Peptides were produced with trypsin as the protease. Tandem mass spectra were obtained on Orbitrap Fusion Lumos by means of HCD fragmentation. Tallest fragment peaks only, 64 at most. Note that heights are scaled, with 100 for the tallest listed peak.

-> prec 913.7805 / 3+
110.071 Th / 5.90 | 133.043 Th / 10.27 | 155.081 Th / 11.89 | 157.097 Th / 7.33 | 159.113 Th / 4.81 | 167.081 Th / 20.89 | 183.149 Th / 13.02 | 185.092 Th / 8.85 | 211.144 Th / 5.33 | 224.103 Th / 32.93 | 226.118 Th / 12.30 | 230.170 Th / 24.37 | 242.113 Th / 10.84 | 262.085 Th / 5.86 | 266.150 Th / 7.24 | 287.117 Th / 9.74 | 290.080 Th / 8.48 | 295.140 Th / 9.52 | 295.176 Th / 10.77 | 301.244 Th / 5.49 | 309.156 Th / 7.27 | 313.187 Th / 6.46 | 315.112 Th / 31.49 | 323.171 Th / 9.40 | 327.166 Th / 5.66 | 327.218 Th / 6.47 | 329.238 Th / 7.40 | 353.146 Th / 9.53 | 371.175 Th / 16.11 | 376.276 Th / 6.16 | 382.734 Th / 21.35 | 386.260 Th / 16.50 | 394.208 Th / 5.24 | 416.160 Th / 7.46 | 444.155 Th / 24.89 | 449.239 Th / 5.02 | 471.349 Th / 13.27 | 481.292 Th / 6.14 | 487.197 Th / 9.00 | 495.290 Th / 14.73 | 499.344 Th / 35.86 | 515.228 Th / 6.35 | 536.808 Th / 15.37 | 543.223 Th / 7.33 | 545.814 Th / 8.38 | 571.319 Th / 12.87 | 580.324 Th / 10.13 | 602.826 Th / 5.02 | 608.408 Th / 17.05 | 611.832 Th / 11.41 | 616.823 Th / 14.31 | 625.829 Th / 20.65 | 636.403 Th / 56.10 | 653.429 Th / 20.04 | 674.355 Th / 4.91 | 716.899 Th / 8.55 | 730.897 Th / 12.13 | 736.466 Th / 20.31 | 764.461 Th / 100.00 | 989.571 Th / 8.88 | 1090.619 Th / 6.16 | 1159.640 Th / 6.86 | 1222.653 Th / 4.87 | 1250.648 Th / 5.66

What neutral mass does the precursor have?
Evaluating 3 × (m/z − 1.00728) gives 2738.320 Da.

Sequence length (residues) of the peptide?
23 amino acid residues.

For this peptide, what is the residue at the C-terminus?
Phenylalanine (F)

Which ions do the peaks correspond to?
449.239 y4, 329.238 b1, 386.260 b2, 499.344 b3, 636.403 b4, 764.461 b5, 382.734 b5(2+), 989.571 b7, 495.290 b7(2+), 1090.619 b8, 545.814 b8(2+), 1250.648 b9, 625.829 b9(2+), 674.355 b10(2+), 730.897 b11(2+), 536.808 b8-H2O(2+), 616.823 b9-H2O(2+), 301.244 a1, 471.349 a3, 608.408 a4, 736.466 a5, 1222.653 a9, 155.081 internal-PG, 157.097 internal-PS-CO, 167.081 internal-PS-H2O, 183.149 internal-PI-CO, 185.092 internal-PS, 211.144 internal-PI, 224.103 internal-GPS-H2O, 226.118 internal-QP, 242.113 internal-GPS, 262.085 internal-TC(cam), 290.080 internal-C(cam)E, 309.156 internal-PQT-H2O, 315.112 internal-C(cam)PG, 327.166 internal-PQT, 371.175 internal-C(cam)PI, 444.155 internal-PGC(cam)E, 487.197 internal-PQTC(cam), 543.223 internal-PGC(cam)EV, 110.071 imm(H), 133.043 imm(C(cam)), 230.170 whole tag

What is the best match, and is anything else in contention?
(tmt)-VGIHQPQTC(cam)PIC(cam)PGC(cam)EVAGPSVF
Chance of being right: 0.99
Runners-up: n/a

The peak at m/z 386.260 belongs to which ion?
The signal at m/z 386.260 corresponds to b2, namely the first 2 residues (VG), charge 1+.

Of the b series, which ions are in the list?
b1, b2, b3, b4, b5, b7, b8, b9, b10 and b11.

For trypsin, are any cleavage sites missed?
Zero missed sites.